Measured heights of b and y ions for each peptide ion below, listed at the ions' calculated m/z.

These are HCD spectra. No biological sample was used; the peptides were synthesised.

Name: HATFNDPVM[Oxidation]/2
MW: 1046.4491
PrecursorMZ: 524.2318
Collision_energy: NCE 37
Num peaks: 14
166.053 100 y1
209.103 48 b2
265.122 10 y2
286.135 2 b5++
310.151 14 b3
343.648 2 b6++
362.174 11 y3
392.175 3 b7++
457.219 6 b4
571.262 17 b5
686.289 77 b6
738.313 1 y6
783.342 5 b7
882.410 5 b8

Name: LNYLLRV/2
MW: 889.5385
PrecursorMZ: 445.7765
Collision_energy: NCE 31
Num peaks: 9
118.086 11 y1
228.134 35 b2
274.187 8 y2
387.271 49 y3
389.235 3 y6++
391.198 8 b3
500.355 39 y4
663.419 100 y5
777.462 52 y6

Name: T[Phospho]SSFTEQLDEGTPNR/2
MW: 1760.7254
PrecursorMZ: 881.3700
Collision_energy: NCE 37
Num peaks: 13
175.119 30 y1
269.053 5 b2
289.162 7 y2
386.215 93 y3
487.262 15 y4
544.284 74 y5
673.326 100 y6
788.353 91 y7
901.437 81 y8
1029.496 71 y9
1158.539 60 y10
1259.586 75 y11
1406.655 39 y12

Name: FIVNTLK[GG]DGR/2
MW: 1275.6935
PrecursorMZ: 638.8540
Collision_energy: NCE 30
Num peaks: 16
175.119 4 y1
232.140 20 y2
261.160 69 b2
347.167 13 y3
360.228 7 b3
402.222 3 y6++
459.244 11 y7++
508.778 16 y8++
565.320 4 y9++
575.319 3 b5
589.305 30 y4
702.389 26 y5
803.437 41 y6
917.480 86 y7
1016.548 100 y8
1129.632 3 y9

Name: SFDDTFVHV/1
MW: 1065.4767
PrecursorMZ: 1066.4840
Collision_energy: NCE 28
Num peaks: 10
255.145 100 y2
354.214 21 y3
465.162 6 b4
501.282 9 y4
566.209 10 b5
602.330 13 y5
713.278 21 b6
717.357 7 y6
812.346 14 b7
949.405 36 b8

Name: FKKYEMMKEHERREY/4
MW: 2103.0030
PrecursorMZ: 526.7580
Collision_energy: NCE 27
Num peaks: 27
182.081 4 y1
276.171 15 b2
312.167 9 y4++
348.689 3 b5++
382.860 1 y8+++
414.210 4 b6++
426.540 4 y9+++
445.217 10 y6++
470.220 20 y10+++
479.730 3 b7++
509.739 10 y7++
513.234 3 y11+++
543.777 2 b8++
567.589 13 y12+++
573.786 21 y8++
598.636 2 b13+++
608.299 2 b9++
610.287 100 y13+++
639.306 17 y9++
652.985 28 y14+++
696.372 4 b5
704.827 11 y10++
741.349 1 b11++
769.348 6 y11++
827.412 1 b6
850.880 10 y12++
914.927 2 y13++